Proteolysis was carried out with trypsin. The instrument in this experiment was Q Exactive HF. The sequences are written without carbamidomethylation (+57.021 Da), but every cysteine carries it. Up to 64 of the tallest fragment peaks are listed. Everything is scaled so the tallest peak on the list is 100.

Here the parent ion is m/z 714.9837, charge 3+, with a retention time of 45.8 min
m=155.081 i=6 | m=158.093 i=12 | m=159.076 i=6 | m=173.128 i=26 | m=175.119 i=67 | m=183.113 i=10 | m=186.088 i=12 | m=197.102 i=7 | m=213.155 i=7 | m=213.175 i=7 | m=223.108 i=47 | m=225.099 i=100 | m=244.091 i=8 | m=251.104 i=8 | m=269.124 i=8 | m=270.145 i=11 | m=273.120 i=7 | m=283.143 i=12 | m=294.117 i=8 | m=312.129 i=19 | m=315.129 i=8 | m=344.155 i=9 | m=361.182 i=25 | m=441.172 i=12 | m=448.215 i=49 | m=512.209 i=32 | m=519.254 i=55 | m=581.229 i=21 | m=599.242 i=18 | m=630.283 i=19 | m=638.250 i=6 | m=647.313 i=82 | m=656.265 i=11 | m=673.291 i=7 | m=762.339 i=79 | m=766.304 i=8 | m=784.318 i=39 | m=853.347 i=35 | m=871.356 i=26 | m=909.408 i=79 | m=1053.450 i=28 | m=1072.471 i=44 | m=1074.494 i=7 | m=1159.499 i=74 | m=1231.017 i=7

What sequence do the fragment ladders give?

At charge 3+, a precursor m/z of 714.9837 gives a neutral mass of 2141.929 Da.

The y ladder begins at 19.018 (water plus a proton) and is read from the C-terminus:
y1 175.119: +156.101 = R
y(n) 361.182: +186.063 = a gap that could be W, or A + D, or E + G
y(n) 448.215: +87.033 = S
y(n) 519.254: +71.039 = A
y(n) 647.313: +128.059 = Q
y(n) 762.339: +115.026 = D
y(n) 909.408: +147.069 = F
y(n) 1072.471: +163.063 = Y
y(n) 1159.499: +87.028 = S
Mass difference, last y ion to MH+: 983.44 = residues not identified by this step

b series from the N-terminal end, starting value H+ (1.007):
b2 225.099: +224.092 = a gap that could be H + S
b3 312.129: +87.030 = S
b4 441.172: +129.043 = E
b5 512.209: +71.037 = A
b6 599.242: +87.033 = S
b7 656.265: +57.023 = G
b8 784.318: +128.053 = Q
b9 871.356: +87.038 = S

The complement of y 1159.499 lies 113.09 from b 871.356: L/I

Reading, N- to C-terminus: [gap 224.092]SEASGQSLSYFDQAS[gap 186.063]R (unresolved stretches are given as masses). L stands for leucine or isoleucine, which have the same mass.

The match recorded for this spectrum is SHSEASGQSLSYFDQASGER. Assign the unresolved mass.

224.092 Da is SH, whose residues add up to 224.091.
186.063 Da is GE, whose residues add up to 186.064.
The peptide's calculated mass is 2141.925 Da.

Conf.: 0.99
Fragment assignments: y1 at 175.119, y3 at 361.182, y4 at 448.215, y5 at 519.254, y6 at 647.313, y7 at 762.339, y8 at 909.408, y9 at 1072.471, y10 at 1159.499, b2 at 225.099, b3 at 312.129, b4 at 441.172, b5 at 512.209, b6 at 599.242, b7 at 656.265, b8 at 784.318, b9 at 871.356, y1-NH3 at 158.093, y3-NH3 at 344.155, y6-NH3 at 630.283, b3-H2O at 294.117, b6-H2O at 581.229, b7-H2O at 638.250, b8-H2O at 766.304, b9-H2O at 853.347, b11-H2O at 1053.450, a2 at 197.102, internal-AS at 159.076, internal-GQ at 186.088, internal-SY-CO at 223.108, internal-DQ at 244.091, internal-SY at 251.104, internal-SGQ at 273.120, internal-DQA at 315.129